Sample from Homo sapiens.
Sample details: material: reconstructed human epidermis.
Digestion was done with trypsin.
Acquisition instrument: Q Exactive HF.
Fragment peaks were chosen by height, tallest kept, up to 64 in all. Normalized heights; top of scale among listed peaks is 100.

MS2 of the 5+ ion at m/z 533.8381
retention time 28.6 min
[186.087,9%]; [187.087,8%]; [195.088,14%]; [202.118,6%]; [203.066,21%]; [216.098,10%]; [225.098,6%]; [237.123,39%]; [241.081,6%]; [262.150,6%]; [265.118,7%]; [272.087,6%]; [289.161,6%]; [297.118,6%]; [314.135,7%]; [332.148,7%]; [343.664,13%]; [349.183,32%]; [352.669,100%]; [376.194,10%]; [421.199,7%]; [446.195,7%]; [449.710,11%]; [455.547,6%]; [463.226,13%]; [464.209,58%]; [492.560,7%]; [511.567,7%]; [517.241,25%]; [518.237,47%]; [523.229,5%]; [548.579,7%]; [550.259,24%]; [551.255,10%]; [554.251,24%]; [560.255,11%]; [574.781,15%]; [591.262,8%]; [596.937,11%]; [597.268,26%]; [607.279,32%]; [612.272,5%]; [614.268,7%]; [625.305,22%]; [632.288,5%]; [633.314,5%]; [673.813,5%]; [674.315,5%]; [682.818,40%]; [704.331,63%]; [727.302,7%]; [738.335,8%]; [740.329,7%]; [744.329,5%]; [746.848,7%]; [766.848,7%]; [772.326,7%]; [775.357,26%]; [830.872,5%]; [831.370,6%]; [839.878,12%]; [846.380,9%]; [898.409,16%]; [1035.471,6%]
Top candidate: DSSR[Deamidated]HSTSQEGQDTIHGHPGSSSGGR - 0.90
PTMs: citrullination on R4 | Calculated monoisotopic mass: 2664.1509 Da | Mass error: +1.2 ppm | Share of listed intensity explained: 67% | Bond coverage: 18 of 25 | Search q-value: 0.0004 | Protein match: Filaggrin (FLG, P20930) | Residues: 2448-2473 | Measured neutral mass: 2664.154 Da | Order not shown by the fragments: D1-S2, S3-R4, H5-T7, S8-Q9, G24-R26
Marked peaks: 186.087 is GQ internal | 195.088 is HG internal | 203.066 is b2 | 216.098 is SQ internal | 225.098 is HS internal | 272.087 is b3-H2O | 289.161 is y3 | 332.148 is HGH internal | 343.664 is y8-H2O²⁺ | 352.669 is y8²⁺ | 376.194 is y4 | 421.199 is y9²⁺ | 446.195 is y5-NH3 | 449.710 is y10²⁺ | 455.547 is y14³⁺ | 463.226 is y5 | 517.241 is y16³⁺ | 518.237 is y11²⁺ | 550.259 is y6 | 560.255 is y17³⁺ | 574.781 is y12²⁺ | 607.279 is y7 | 625.305 is y13²⁺ | 673.813 is y14-H2O²⁺ | 674.315 is y14-H2O²⁺ 13C | 682.818 is y14²⁺ | 704.331 is y8 | 738.335 is y15-NH3²⁺ | 740.329 is y22³⁺ | 744.329 is a7 | 746.848 is y15²⁺ | 766.848 is y16-NH3²⁺ | 772.326 is b7 | 775.357 is y16²⁺ | 830.872 is y17-H2O²⁺ | 831.370 is y17-NH3²⁺ | 839.878 is y17²⁺ | 898.409 is y10 | 1035.471 is y11